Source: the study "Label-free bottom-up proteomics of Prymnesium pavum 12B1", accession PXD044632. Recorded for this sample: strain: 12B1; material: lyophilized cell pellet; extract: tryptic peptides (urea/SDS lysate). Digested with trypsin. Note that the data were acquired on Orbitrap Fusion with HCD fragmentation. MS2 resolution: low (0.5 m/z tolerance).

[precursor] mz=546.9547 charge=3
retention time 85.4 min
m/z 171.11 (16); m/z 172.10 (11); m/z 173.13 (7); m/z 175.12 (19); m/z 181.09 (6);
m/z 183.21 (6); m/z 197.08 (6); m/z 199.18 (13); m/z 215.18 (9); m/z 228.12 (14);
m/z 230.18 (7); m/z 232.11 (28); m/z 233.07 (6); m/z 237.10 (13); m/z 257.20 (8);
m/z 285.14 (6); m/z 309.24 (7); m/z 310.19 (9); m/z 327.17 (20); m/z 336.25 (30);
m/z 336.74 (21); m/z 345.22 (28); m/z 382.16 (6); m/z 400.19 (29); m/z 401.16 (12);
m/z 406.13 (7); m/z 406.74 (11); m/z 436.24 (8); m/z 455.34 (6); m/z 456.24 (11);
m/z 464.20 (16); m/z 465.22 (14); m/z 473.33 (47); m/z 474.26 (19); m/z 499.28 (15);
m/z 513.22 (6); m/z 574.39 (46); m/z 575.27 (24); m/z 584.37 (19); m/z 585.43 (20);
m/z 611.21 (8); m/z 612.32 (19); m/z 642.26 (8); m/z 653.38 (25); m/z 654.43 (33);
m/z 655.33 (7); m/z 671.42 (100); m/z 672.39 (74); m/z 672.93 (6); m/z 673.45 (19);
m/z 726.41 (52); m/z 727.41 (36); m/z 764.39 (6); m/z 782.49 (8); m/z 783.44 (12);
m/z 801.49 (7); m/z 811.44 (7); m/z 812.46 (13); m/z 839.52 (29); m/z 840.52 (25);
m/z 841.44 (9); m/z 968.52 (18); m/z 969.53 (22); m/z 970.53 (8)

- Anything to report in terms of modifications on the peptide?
  No, there is none to report.

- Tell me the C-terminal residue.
  R, arginine.

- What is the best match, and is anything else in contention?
  GGLVHFDIEPTQIGR
Probability correct: 0.99
Close rivals: none found

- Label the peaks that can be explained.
  - y1, 175.12
- y2, 232.11
- y3, 345.22
- y4, 473.33
- y5, 574.39
- y6, 671.42
- y6^2, 336.25
- b3, 228.12
- b5, 464.20
- b7, 726.41
- b8, 839.52
- b9, 968.52
- y2-17, 215.18
- y4-18, 455.34
- y6-18, 653.38
- y6-17, 654.43
- b4-18, 309.24
- b4 or y3-18, 327.17
- y7-18 or y14-18^2, 782.49
- y4+i, 474.26
- y5+i, 575.27
- y6-17+i, 655.33

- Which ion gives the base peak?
  That's y6 at m/z 671.42, in other words the last 6 residues (PTQIGR), charge 1+.

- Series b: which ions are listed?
  b3, b5, b7, b8 and b9.